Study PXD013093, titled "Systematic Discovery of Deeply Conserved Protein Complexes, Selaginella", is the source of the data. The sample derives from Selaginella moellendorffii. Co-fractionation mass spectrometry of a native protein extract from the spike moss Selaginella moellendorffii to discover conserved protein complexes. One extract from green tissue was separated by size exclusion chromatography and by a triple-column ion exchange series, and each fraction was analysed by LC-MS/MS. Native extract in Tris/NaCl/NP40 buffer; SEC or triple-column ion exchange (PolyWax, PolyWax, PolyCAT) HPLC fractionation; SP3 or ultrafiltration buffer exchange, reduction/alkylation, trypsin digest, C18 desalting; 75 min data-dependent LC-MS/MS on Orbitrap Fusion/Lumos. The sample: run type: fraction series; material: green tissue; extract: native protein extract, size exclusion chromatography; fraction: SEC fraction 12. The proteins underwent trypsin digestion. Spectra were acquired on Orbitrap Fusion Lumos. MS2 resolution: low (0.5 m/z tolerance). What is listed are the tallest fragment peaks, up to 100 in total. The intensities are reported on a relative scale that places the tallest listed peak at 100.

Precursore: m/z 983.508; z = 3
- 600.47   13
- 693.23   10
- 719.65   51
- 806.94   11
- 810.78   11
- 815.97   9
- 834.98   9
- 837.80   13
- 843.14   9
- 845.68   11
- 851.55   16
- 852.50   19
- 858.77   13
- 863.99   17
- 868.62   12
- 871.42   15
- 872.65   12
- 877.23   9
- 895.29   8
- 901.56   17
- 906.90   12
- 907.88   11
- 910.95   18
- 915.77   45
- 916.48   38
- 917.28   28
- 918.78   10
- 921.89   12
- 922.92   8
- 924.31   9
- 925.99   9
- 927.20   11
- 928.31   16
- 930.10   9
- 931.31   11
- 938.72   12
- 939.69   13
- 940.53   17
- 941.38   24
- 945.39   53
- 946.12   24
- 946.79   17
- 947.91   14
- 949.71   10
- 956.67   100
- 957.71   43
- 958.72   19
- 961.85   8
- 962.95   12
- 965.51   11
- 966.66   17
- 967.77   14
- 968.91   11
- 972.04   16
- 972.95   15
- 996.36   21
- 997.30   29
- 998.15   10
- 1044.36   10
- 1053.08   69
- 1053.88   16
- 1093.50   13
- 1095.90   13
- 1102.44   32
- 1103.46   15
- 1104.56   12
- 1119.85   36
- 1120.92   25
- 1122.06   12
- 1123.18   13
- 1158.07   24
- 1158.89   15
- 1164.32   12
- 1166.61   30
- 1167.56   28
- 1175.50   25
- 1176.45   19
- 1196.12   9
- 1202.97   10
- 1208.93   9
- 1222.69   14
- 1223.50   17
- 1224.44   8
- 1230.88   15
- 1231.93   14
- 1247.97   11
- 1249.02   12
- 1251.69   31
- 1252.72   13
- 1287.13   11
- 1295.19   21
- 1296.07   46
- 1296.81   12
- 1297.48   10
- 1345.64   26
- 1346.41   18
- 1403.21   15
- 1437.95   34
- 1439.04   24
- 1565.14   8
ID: DSSASGLQVIHIENLHQYPGSDLQVLK (confidence 99%)
Mods: none
Theoretical neutral mass: 2947.5039 Da
Explained intensity: 27%
Explained peaks: 600.47 y5; 851.55 b16²⁺; 915.77 b17²⁺; 916.48 y25³⁺; 945.39 y26³⁺; 956.67 y9; 957.71 y9 iso1; 997.30 b18²⁺; 1102.44 y19²⁺; 1119.85 y10; 1120.92 y10 iso1; 1222.69 y21²⁺ or b23-H2O²⁺; 1296.07 b24²⁺